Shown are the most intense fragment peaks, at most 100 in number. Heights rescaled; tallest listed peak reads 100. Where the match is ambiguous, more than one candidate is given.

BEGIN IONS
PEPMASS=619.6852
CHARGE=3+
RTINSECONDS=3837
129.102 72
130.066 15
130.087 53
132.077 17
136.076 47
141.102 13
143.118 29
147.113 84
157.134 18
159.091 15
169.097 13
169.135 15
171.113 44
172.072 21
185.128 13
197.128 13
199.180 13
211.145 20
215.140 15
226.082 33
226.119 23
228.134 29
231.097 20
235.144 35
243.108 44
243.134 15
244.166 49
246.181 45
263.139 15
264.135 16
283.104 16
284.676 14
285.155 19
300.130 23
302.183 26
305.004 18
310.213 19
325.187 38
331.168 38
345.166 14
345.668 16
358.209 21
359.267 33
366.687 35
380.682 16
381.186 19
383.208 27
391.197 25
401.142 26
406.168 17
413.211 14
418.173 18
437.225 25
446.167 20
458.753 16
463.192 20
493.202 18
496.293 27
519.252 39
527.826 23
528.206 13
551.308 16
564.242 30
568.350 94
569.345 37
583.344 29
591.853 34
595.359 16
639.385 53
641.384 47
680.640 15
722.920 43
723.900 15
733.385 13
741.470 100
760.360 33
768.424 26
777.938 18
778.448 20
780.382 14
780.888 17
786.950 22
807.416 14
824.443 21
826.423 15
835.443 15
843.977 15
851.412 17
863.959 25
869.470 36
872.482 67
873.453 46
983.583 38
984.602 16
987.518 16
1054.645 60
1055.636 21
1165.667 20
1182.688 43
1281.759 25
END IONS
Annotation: 147.113 (y1 +K), 246.181 (y2 +V), 359.267 (y3 +L), 741.470 (y6 +PWV), 1054.645 (y9 +ANK), 527.826 (y9^2+), 1182.688 (y10 +Q), 591.853 (y10^2+), 1281.759 (y11 +V), 641.384 (y11^2+), 722.920 (y12^2+ +Y), 786.950 (y13^2+ +Q), 843.977 (y14^2+ +N), 872.482 (y15^2+ +G), 171.113 (b2 +LG), 285.155 (b3 +N), 413.211 (b4 +Q), 129.102 (y1-H2O), 130.087 (y1-NH3), 1165.667 (y10-NH3), 583.344 (y10-NH3^2+), 778.448 (y13-NH3^2+), 835.443 (y14-NH3^2+), 863.959 (y15-NH3^2+), 143.118 (a2), 300.130 (internal-GNQ), 383.208 (internal-PWV), 391.197 (internal-QYV), 463.192 (internal-GNQY), 496.293 (internal-PWVL), 595.359 (internal-PWVLV), 136.076 (immonium Y), 159.091 (immonium W)
Plausible peptides:
- LGNQYVQANKPWVLVK (prob. 0.99)
Mods: none
Monoisotopic mass: 1856.0309 Da
Error: +1.6 ppm
Explained intensity: 43%
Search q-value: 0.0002
Neutral mass: 1856.034 Da

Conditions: Cleavage enzyme: trypsin. Acquisition: HCD on Q Exactive HF-X.